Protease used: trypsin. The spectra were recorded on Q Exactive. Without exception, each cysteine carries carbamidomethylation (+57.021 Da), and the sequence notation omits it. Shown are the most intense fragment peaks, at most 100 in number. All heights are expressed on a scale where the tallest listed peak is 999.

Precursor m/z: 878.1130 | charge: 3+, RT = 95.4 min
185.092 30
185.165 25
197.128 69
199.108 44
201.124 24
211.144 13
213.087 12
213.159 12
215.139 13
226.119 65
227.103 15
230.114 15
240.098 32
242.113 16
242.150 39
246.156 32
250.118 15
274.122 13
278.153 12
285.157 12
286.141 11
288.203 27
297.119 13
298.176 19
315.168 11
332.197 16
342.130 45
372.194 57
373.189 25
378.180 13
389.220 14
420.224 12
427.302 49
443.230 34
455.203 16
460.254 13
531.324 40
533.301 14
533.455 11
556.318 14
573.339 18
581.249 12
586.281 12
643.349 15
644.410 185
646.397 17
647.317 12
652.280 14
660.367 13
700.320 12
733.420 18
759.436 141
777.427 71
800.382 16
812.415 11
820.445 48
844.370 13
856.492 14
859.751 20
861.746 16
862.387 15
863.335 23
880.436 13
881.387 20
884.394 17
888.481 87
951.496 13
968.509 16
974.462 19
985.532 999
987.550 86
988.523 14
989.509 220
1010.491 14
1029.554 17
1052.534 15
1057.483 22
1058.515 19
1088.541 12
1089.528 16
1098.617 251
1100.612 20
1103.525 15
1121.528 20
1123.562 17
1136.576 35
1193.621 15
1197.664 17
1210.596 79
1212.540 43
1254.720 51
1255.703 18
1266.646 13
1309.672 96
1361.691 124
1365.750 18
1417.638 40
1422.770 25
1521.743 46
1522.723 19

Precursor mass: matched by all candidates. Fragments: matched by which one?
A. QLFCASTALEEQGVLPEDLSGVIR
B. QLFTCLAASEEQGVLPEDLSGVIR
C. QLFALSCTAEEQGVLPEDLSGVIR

C: QLFALSCTAEEQGVLPEDLSGVIR. Matched fragment ions of the b and y series: 12 for A, 12 for B and 14 for C.

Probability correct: 99%
Identified fragments:
* 185.17 = VL-28 internal
* 199.11 = PE-28 internal
* 201.12 = LS internal
* 211.14 = LP internal
* 213.16 = VL internal
* 227.10 = PE internal
* 242.15 = b2
* 285.16 = QGV internal
* 288.20 = y2
* 332.20 = LFA internal
* 342.13 = PED internal
* 372.19 = b3-17
* 389.22 = b3
* 443.23 = b4-17
* 460.25 = b4
* 531.32 = y5
* 556.32 = b5-17
* 573.34 = b5
* 643.35 = b6-17
* 644.41 = y6
* 660.37 = b6
* 759.44 = y7
* 812.42 = y15-17^2+
* 888.48 = y8
* 968.51 = y9-17
* 985.53 = y9
* 1098.62 = y10
* 1103.53 = b10-18
* 1121.53 = b10
* 1254.72 = y12
* 1365.75 = y13-17
* 1417.64 = b13-18